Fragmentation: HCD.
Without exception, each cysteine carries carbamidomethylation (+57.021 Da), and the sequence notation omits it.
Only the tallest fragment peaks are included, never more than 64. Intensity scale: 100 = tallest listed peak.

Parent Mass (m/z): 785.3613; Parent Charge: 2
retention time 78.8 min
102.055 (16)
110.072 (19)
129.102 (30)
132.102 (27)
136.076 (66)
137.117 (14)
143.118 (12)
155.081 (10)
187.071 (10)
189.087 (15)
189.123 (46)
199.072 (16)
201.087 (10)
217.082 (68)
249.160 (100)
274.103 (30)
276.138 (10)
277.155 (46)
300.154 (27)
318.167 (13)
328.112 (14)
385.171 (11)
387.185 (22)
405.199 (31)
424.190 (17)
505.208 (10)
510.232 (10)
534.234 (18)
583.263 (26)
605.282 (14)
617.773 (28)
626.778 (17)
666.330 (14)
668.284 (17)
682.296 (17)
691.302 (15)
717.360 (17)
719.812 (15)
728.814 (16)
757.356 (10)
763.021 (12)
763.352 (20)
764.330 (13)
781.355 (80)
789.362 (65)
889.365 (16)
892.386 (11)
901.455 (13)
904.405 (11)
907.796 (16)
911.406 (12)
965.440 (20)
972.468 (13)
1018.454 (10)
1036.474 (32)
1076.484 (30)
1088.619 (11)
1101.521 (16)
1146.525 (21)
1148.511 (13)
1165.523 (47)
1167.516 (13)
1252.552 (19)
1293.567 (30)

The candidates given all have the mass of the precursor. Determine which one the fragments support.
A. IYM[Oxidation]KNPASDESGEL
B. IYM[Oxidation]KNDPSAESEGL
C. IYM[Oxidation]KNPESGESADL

Choose B, IYM[Oxidation]KNDPSAESEGL. For the b and y ions, the match counts are 17 for A, 22 for B and 17 for C.

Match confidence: 0.99
Labelled peaks: 102.055 -> imm. E, 132.102 -> y(1), 136.076 -> imm. Y, 187.071 -> internal EG, 189.087 -> internal ES-CO, 189.123 -> y(2), 199.072 -> internal ES-H2O, 201.087 -> internal AE, 217.082 -> internal ES, 249.160 -> a(2), 274.103 -> internal SEG, 276.138 -> internal M[Oxidation]K, 277.155 -> b(2), 300.154 -> y(3)-H2O, 318.167 -> y(3), 385.171 -> internal PSAE, 387.185 -> y(4)-H2O, 405.199 -> y(4), 424.190 -> b(3), 505.208 -> internal M[Oxidation]KND, 510.232 -> b(9)-NH3^2+, 534.234 -> y(5), 583.263 -> b(10)^2+, 605.282 -> y(6), 617.773 -> b(11)-H2O^2+, 626.778 -> b(11)^2+, 666.330 -> b(5), 682.296 -> b(12)-H2O^2+, 691.302 -> b(12)^2+, 717.360 -> b(6)-CH4SO, 719.812 -> b(13)^2+, 728.814 -> y(13)^2+, 763.352 -> b(6)-H2O, 764.330 -> b(6)-NH3, 781.355 -> b(6), 789.362 -> y(8), 965.440 -> b(8), 1018.454 -> b(9)-H2O, 1036.474 -> b(9), 1101.521 -> b(10)-CH4SO, 1146.525 -> y(11), 1148.511 -> b(10)-NH3, 1165.523 -> b(10), 1252.552 -> b(11), 1293.567 -> y(12)